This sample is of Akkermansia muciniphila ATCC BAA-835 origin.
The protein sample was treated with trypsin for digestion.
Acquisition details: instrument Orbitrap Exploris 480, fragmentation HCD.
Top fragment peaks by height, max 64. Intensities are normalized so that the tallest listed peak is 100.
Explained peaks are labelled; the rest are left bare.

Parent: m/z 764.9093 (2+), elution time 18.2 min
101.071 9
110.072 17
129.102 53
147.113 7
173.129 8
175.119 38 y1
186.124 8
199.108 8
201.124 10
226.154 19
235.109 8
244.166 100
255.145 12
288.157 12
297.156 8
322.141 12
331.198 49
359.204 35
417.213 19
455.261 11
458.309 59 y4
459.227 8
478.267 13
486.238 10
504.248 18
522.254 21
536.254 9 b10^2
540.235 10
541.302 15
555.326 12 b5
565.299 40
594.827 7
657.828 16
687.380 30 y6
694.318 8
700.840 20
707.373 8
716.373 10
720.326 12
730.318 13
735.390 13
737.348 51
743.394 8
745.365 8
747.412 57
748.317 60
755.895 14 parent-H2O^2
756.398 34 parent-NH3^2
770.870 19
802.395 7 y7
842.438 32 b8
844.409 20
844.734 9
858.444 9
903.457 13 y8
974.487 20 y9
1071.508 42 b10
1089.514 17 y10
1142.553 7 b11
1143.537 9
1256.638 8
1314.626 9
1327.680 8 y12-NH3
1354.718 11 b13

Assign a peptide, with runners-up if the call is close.
IAVRDATDNDALVR (0.99)

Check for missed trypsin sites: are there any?
The enzyme failed to cut after R4, giving a count of 1.